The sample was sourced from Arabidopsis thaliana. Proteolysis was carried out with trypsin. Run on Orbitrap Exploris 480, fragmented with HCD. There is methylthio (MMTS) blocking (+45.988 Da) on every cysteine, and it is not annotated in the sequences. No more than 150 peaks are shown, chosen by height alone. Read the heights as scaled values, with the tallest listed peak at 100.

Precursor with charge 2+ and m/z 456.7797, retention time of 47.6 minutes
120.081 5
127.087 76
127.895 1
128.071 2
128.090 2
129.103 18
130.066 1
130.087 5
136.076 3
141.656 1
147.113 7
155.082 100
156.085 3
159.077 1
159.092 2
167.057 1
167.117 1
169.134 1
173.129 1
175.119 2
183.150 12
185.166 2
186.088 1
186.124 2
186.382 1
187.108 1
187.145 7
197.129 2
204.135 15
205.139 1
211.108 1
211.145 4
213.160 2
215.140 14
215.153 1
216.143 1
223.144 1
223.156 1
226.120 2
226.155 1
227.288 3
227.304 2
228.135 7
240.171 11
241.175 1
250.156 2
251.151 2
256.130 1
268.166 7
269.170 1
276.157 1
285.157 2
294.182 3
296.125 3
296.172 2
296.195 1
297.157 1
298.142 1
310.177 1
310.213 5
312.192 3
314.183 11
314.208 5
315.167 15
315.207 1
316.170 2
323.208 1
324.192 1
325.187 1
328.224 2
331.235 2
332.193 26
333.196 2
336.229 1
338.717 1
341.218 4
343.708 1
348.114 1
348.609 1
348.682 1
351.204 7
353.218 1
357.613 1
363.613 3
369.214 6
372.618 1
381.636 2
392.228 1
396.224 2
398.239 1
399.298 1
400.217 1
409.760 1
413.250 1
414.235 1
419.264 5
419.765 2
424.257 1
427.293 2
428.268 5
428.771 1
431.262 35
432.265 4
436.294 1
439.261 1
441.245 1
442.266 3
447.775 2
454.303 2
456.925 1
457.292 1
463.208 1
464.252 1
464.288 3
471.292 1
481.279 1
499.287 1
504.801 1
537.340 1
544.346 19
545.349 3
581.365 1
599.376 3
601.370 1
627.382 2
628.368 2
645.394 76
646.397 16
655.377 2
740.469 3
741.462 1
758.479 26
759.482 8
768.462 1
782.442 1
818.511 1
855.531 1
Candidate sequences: {"GPITIVQGK": "99%"}
Modifications: none; Monoisotopic mass: 911.5440 Da; Explained intensity: 88%; Measured neutral mass: 911.545 Da; Residues the ladder does not order: none
Fragment ions:
- 147.113: y1
- 204.135: y2
- 332.193: y3
- 431.262: y4
- 544.346: y5
- 645.394: y6
- 758.479: y7
- 855.531: y8
- 428.268: y8^2+
- 155.082: b2
- 268.166: b3
- 369.214: b4
- 581.365: b6
- 129.103: y1-18
- 130.087: y1-17
- 186.124: y2-18
- 187.108: y2-17
- 314.183: y3-18
- 315.167: y3-17
- 413.250: y4-18
- 414.235: y4-17
- 627.382: y6-18
- 628.368: y6-17
- 740.469: y7-18
- 419.264: y8-18^2+
- 250.156: b3-18
- 351.204: b4-18
- 464.288: b5-18
- 127.087: a2
- 240.171: a3
- 341.218: a4
- 447.775: prec-18^2+
- 183.150: int PI-28
- 185.166: int IV-28
- 186.088: int QG
- 187.145: int IT-28
- 197.129: int IT-18
- 211.145: int PI
- 213.160: int IV
- 215.140: int IT
- 228.135: int VQ
- 285.157: int VQG
- 294.182: int PIT-18
- 296.195: int TIV-18
- 310.213: int ITI-18
- 312.192: int PIT
- 314.208: int TIV
- 328.224: int ITI
- 398.239: int IVQG
- 427.293: int ITIV
- 442.266: int TIVQ
- 128.090: a2 13C
- 156.085: b2 13C
- 205.139: y2 13C
- 216.143: int IT 13C
- 241.175: a3 13C
- 269.170: b3 13C
- 316.170: y3-17 13C
- 333.196: y3 13C
- 419.765: y8-18^2+ 13C
- 428.771: y8^2+ 13C
- 432.265: y4 13C
- 545.349: y5 13C
- 646.397: y6 13C
- 759.482: y7 13C